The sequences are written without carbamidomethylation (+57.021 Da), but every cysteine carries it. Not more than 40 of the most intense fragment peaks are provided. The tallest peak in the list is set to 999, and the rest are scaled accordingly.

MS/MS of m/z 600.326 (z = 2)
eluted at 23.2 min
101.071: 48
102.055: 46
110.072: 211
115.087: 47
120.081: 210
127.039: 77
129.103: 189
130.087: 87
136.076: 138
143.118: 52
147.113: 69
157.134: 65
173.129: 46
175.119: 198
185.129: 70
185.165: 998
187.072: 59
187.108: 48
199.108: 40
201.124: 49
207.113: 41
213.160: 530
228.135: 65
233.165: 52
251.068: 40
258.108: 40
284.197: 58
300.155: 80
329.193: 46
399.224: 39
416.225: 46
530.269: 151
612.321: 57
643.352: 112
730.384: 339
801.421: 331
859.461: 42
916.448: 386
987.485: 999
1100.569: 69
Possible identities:
#1 VLADASINSGPR	high
Elemental formula: C50H86N16O18
Intensity explained: 76%
Bond coverage: 10 of 11
Observed mass: 1198.637 Da
Residues whose order the peaks leave open: G10-P11
Peaks accounted for:
- y(1), 175.119
- y(3), 329.193
- y(4), 416.225
- y(5), 530.269
- y(6), 643.352
- y(7), 730.384
- y(8), 801.421
- y(9), 916.448
- y(10), 987.485
- y(11), 1100.569
- b(2), 213.160
- b(3), 284.197
- b(4), 399.224
- a(2), 185.165
- int. LA-CO, 157.134
- int. SI-CO, 173.129
- int. LA, 185.129
- int. AD, 187.072
- int. SI, 201.124
- int. IN, 228.135
- int. ADA, 258.108
- int. LAD, 300.155

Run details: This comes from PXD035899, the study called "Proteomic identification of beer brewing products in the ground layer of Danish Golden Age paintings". Recorded for this sample: material: painting ground layer (canvas). The protein sample was treated with trypsin for digestion. Instrument = Q Exactive HF; fragmentation = HCD.